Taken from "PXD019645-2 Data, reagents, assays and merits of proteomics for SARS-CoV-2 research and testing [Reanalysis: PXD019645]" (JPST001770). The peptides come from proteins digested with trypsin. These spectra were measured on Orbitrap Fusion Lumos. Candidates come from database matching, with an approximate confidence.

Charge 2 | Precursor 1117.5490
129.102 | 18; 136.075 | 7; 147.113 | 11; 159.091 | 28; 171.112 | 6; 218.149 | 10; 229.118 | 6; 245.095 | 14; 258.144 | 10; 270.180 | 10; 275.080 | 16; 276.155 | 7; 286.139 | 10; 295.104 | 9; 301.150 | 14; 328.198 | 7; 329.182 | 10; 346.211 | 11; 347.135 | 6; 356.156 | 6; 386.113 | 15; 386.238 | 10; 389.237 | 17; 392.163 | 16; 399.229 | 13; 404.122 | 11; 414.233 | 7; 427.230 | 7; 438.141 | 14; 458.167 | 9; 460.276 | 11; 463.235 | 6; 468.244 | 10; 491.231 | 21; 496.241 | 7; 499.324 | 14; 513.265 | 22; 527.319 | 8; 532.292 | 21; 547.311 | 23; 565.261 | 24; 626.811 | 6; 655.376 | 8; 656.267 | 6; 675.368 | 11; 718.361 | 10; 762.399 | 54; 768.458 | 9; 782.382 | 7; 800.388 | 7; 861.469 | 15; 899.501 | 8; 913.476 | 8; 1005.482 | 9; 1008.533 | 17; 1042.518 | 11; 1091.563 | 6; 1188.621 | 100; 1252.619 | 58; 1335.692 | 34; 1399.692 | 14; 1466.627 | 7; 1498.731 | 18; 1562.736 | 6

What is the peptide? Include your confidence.
KGDILQIMSQDDATWWQAK
Reliability: 0.99

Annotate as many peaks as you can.
147.113  y1
218.149  y2
346.211  y3
532.292  y4
718.361  y5
1005.482  y8
1466.627  y12
301.150  b3
414.233  b4
527.319  b5
655.376  b6
768.458  b7
899.501  b8
129.102  y1-H2O
328.198  y3-H2O
329.182  y3-NH3
1498.731  b14-H2O
386.238  a4
499.324  a5
286.139  internal GDI
347.135  internal MSQ
159.091  imm(W)
Another precursor seems to contribute: LGVENC[+57.0215]YFPM[+15.9949]FVSQSALEK/2 at m/z 1118.03, with b2 171.112, b3 270.180, y2 276.155, y3 389.237, y4 460.276, b5 513.265, y5 547.311, y6 675.368, y7 762.399, y8 861.469, y9 1008.533, y11 1252.619, y12 1399.692